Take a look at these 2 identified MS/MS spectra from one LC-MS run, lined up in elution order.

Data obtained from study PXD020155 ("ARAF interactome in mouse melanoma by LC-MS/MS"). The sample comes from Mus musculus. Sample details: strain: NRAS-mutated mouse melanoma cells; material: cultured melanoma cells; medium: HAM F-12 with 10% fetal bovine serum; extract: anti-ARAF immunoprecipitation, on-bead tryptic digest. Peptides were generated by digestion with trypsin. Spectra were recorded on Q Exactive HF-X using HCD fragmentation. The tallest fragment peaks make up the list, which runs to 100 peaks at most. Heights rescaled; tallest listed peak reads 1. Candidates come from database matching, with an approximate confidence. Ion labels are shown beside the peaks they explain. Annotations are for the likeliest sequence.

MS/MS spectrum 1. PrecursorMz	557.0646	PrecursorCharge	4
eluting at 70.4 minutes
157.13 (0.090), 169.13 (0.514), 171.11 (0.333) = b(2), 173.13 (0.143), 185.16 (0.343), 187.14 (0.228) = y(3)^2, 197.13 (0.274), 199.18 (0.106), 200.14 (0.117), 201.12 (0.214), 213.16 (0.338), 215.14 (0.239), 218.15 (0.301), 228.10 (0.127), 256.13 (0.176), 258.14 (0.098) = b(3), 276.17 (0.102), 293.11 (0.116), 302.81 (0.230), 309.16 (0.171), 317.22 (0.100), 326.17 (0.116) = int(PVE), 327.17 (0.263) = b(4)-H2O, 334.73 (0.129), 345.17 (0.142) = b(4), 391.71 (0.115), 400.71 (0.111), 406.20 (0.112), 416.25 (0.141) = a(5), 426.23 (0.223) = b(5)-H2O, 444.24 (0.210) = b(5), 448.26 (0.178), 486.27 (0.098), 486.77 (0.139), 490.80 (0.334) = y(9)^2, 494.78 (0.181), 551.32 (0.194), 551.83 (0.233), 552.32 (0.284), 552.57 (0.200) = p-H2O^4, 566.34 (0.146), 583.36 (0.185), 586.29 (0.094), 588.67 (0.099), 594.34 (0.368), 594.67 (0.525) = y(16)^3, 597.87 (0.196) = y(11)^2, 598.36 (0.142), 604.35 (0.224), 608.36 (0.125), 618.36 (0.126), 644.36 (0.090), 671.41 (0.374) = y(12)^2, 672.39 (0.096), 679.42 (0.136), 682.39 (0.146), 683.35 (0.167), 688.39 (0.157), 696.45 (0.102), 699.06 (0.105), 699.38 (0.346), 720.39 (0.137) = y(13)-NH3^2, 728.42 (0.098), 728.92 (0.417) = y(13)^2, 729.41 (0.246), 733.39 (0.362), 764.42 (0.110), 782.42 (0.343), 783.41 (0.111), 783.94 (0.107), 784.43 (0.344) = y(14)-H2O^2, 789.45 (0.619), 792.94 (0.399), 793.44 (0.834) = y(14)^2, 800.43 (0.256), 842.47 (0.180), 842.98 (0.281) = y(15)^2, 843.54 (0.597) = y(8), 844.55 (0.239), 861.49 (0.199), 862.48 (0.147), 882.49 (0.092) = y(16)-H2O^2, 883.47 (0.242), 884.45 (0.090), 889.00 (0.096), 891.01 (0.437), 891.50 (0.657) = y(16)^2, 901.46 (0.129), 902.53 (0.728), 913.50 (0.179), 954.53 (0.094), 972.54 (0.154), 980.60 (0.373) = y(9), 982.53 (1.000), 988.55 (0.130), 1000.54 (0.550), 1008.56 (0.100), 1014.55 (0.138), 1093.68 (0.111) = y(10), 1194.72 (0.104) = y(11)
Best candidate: VASSVPVEN[+0.9840]FTIHGGLSRILK
ID confidence: 0.85
Other possibilities: VASSVPVENFTIHGGLSRILK selected as M+1 (0.15)
Share of listed intensity explained: 32%
Species: Mus musculus
Order taken from the database: V1-A2, G14-R18, I19-K21

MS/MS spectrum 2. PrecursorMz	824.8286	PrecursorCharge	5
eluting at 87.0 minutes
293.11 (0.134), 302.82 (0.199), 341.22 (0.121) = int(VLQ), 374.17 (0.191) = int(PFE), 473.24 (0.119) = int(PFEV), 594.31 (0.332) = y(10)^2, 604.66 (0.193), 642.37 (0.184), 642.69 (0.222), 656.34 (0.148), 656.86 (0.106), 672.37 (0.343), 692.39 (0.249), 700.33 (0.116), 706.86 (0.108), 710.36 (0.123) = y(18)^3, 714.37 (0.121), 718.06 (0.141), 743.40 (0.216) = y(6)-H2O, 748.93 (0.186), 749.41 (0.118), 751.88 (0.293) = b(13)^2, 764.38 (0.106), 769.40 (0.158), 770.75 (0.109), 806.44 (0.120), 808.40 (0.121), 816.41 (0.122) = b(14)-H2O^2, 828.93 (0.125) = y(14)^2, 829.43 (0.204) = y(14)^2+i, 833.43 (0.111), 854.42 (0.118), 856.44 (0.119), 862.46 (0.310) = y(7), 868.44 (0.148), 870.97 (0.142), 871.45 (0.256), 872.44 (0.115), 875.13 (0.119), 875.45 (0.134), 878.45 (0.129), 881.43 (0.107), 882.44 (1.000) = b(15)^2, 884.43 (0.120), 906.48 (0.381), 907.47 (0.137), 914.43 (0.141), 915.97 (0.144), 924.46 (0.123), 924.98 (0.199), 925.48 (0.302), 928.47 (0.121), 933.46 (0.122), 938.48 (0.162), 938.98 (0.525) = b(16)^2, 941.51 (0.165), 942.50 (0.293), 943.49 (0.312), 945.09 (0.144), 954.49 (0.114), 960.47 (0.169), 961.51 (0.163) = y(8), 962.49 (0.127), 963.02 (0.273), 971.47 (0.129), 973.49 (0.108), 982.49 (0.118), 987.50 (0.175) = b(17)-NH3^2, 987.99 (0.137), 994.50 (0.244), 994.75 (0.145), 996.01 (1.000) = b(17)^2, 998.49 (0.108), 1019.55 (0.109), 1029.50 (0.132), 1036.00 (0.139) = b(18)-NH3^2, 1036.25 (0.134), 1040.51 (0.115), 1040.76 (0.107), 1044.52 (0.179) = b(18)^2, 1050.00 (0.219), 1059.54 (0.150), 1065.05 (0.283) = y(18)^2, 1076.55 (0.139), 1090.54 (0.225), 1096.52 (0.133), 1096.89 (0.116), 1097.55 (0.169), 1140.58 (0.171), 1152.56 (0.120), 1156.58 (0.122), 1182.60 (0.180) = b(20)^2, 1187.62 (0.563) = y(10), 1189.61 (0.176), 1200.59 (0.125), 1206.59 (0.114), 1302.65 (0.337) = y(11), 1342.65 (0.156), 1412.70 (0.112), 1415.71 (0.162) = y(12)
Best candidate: NQIERLTRPGSSYFNLNPFEVLQIDPEVTDEEIKK selected as M+1
ID confidence: 0.90
Share of listed intensity explained: 36%
Species: Mus musculus
Order taken from the database: N1-Y13, F14-N15, F19-E20, L22-Q23, P26-E27, T29-K35